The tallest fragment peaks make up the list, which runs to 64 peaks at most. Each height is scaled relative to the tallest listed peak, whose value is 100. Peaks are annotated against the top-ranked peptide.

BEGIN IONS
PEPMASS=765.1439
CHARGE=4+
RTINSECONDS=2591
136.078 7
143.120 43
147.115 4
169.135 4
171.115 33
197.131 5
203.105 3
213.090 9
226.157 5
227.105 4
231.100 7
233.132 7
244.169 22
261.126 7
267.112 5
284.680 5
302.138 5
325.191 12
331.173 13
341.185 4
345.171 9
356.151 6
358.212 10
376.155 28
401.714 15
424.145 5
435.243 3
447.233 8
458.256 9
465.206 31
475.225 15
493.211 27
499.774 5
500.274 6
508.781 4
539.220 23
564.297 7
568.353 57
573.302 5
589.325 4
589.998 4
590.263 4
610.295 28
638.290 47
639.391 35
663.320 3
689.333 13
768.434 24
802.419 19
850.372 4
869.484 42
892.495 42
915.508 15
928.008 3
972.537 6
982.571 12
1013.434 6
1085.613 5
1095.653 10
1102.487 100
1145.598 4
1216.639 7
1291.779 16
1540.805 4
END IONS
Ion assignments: 136.08 Imm-Y | 147.12 y1 | 226.16 y2-H2O | 244.17 y2 | 284.68 y5 2+ | 302.14 internal-TEA | 325.19 internal-PLN | 341.19 y3-NH3 | 356.15 internal-PEE | 358.21 y3 | 435.24 y8 2+ | 493.21 internal-PEEH | 568.35 y5 | 590.26 internal-PEEHP | 639.39 y6 | 689.33 internal-PEEHPV | 768.43 y7 | 869.48 y8 | 892.50 y16 2+ | 928.01 y17 2+ | 982.57 y9 | 1095.65 y10 | 1145.60 b19 2+ | 1291.78 y12
Best hit: [Carbamyl]-HTFYNELRVAPEEHPVLLTEAPLNPK
Conf.: 90%
Monoisotopic mass: 3056.5720 Da; Mass error: -8.3 ppm; Measured neutral mass: 3056.546 Da; Stretches of unproven order: H1-V9, P11-H14, P15-V16, P22-L23

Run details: Species: Homo sapiens. MS2 fragmentation method: HCD.